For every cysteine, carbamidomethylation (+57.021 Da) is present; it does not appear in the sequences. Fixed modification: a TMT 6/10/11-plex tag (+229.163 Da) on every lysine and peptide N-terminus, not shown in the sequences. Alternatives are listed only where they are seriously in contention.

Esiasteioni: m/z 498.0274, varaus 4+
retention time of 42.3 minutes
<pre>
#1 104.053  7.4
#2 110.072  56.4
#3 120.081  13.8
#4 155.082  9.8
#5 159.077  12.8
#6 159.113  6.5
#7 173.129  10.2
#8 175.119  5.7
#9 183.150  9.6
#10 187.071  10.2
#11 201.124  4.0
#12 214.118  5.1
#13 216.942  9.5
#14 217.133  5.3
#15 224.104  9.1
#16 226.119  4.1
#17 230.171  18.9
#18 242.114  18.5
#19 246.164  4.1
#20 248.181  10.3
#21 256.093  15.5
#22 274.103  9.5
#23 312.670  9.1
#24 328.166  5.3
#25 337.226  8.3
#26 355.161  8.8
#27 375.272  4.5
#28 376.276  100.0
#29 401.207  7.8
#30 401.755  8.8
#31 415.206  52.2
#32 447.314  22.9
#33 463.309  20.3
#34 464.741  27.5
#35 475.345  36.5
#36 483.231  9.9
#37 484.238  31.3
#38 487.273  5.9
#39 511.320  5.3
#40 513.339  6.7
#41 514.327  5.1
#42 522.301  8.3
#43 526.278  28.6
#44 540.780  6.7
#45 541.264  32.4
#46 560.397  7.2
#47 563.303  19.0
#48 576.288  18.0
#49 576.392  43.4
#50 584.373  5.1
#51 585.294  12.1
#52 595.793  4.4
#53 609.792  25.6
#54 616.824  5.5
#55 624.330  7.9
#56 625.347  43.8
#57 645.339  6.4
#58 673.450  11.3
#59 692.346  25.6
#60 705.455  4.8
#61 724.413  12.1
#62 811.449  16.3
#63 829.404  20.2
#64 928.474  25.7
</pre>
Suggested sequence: FADEHVPGSPFTVK
Assignment confidence: very strong
Next best: none found
Modifications: only the fixed ones
Formula: C87[13C]8H143N19[15N]2O25
Error: +1.6 ppm
Bond coverage: 8 of 13
Precursor neutral mass: 1988.080 Da
Stretches of unproven order: F1-D3, P7-S9, P10-F11
Interpreted peaks:
| m/z | ion |
|---|---|
| 110.072 | imm. H |
| 120.081 | imm. F |
| 155.082 | int(PG) |
| 159.077 | int(AD-CO) |
| 173.129 | int(TV-CO) |
| 187.071 | int(AD) |
| 201.124 | int(TV) |
| 224.104 | int(PGS-H2O) |
| 230.171 | cleaved tag |
| 242.114 | int(PGS) |
| 376.276 | y1 |
| 401.755 | y5-H2O^2 |
| 415.206 | b5^2 |
| 464.741 | b6^2 |
| 475.345 | y2 |
| 563.303 | b3 |
| 576.288 | b9-H2O^2 |
| 576.392 | y3 |
| 585.294 | b9^2 |
| 692.346 | b4 |
| 705.455 | y4-H2O |
| 829.404 | b5 |
| 928.474 | b6 |

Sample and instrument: Sample species: Rattus norvegicus. Conditions of this sample: material: adenohypophysis; multiplexed conditions: negative control and GnRH (gonadorelin) treated. Proteins were cut into peptides with trypsin. Measured on Q Exactive HF (HCD).